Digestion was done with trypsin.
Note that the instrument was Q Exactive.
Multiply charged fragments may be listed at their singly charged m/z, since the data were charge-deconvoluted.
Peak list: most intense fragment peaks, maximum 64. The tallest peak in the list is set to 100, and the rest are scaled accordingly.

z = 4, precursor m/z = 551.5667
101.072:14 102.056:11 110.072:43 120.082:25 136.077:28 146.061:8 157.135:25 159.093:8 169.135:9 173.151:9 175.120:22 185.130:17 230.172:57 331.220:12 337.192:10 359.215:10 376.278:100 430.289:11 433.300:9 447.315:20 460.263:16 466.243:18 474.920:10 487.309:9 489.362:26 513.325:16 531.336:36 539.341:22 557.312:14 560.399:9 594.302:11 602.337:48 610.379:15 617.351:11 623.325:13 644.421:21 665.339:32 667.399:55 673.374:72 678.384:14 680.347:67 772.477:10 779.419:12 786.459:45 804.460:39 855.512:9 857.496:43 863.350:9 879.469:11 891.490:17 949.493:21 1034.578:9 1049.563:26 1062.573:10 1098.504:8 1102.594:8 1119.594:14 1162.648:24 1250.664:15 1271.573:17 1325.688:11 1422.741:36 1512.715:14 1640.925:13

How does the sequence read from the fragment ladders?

The 4+ precursor ion, m/z 551.5667, has neutral mass 2202.238 Da.

Reading the y ions from the C-terminus, with water plus a proton (19.018) as the start:
y1 376.278: +357.260 = K(+229.16)
y2 539.341: +163.063 = Y
y3 610.379: +71.038 = A
y4 667.399: +57.020 = G
y5 804.460: +137.061 = H
y6 891.490: +87.030 = S
y8 1049.563: +158.073 = perhaps A + S, or G + T (order unknown)
y9 1162.648: +113.085 = L/I
Between the last y ion and the whole peptide (MH+): 1040.60 = a gap, not read here

b fragments, read from the N-terminus, starting with one proton (1.007):
b1 331.220: +330.213 = T with the terminal +229.16
b ion 487.309: +156.089 = perhaps R, or G + V (order unknown)
b ion 602.337: +115.028 = D
b ion 673.374: +71.037 = A
b ion 786.459: +113.085 = L/I
b ion 857.496: +71.037 = A

The complement of y 1162.648 lies 184.11 from b 857.496: perhaps A + L/I (order unknown)

Sequence with mass gaps: (tmt)-T(156.089 Da)DALA(184.11 Da)L(158.073 Da)SHGAYK(tmt). Mass does not tell L from I, so L stands for either.

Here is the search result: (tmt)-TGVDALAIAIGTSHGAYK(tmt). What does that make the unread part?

Gap 156.089 -> GV (156.090)
Gap 184.11 -> IA (184.121)
Gap 158.073 -> GT (158.069)
The peptide's calculated mass is 2202.241 Da.

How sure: 99%
Annotation: 376.278: y1 | 539.341: y2 | 610.379: y3 | 667.399: y4 | 804.460: y5 | 891.490: y6 | 1049.563: y8 | 1162.648: y9 | 617.351: y10²⁺ | 331.220: b1 | 487.309: b3 | 602.337: b4 | 673.374: b5 | 786.459: b6 | 857.496: b7 | 157.135: int AL-CO | 185.130: int AL | 110.072: imm H | 136.077: imm Y | 230.172: tag ion